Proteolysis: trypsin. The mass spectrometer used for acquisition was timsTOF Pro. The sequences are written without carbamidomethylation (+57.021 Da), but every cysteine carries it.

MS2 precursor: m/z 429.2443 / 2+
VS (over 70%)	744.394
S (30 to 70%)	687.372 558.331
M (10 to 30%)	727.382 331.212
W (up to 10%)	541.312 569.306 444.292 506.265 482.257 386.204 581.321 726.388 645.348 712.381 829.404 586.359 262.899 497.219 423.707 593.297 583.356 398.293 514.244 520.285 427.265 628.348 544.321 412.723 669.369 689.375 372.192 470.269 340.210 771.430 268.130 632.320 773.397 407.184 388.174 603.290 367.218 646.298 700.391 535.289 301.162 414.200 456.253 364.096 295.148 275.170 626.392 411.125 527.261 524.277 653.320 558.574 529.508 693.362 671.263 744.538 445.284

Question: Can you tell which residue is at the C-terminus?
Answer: That is arginine (R).

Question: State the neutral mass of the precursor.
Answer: With 1.00728 as the proton mass, (m/z − 1.00728) × 2 = 856.474 Da.

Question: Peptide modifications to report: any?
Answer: None.

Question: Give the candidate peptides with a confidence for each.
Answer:
#1 IGENIGVR, high

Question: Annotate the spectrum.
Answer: 744.39 is y7, 687.37 is y6, 558.33 is y5, 727.38 is y7-NH3, 331.21 is y3, 541.31 is y5-NH3, 444.29 is y4, 386.20 is a4, 726.39 is y7-H2O, 427.27 is y4-NH3, 669.37 is y6-H2O, 414.20 is b4

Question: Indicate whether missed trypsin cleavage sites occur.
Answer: None present.

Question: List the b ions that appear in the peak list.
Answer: b4.

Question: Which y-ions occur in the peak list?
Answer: y3, y4, y5, y6 and y7.

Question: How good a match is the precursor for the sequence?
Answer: Using the theoretical m/z of 429.2456, one obtains an error of -3.1 ppm.